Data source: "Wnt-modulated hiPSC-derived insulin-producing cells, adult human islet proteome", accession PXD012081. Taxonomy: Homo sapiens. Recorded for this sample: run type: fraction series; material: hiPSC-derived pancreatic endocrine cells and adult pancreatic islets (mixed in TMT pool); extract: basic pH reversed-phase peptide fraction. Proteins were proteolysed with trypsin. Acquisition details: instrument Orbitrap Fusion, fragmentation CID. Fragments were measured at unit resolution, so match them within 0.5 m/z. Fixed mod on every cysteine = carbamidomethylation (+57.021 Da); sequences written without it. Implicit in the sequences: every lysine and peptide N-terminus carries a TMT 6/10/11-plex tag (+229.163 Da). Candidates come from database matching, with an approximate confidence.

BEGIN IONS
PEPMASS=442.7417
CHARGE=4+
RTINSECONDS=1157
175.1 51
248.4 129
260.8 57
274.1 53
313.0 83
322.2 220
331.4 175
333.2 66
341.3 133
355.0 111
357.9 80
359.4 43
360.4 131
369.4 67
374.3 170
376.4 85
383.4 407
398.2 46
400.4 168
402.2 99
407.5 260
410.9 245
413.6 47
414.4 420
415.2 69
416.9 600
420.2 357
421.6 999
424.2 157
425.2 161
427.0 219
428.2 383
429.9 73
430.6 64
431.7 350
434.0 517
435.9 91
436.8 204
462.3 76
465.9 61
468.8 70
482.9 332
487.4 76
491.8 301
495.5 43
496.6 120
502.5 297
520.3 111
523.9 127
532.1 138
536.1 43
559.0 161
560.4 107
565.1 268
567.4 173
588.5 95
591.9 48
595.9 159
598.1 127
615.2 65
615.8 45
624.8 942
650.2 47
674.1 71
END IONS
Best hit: RQNHPEAGEVFVR [secure, 99%]
PTMs: only the fixed ones
Elemental formula: C74[13C]4H123N24[15N]O22
Calculated monoisotopic mass: 1766.9379 Da
Precursor error: -0.1 ppm
Explained intensity: 27%
Cleavages seen: 7 of 12
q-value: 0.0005
Organism: Homo sapiens
Residues whose order the peaks leave open: R1-H4, A7-G8, V10-F11
What each peak is: y1 +R at 175.1; y2 +V at 274.1; y4 +VF at 520.3; y9²⁺ at 502.5; b4²⁺ at 383.4; b5²⁺ +P at 431.7; b6²⁺ +E at 496.6; b8²⁺ +AG at 560.4; b9²⁺ +E at 624.8; b9³⁺ at 416.9; b7²⁺ or b12³⁺ at 532.1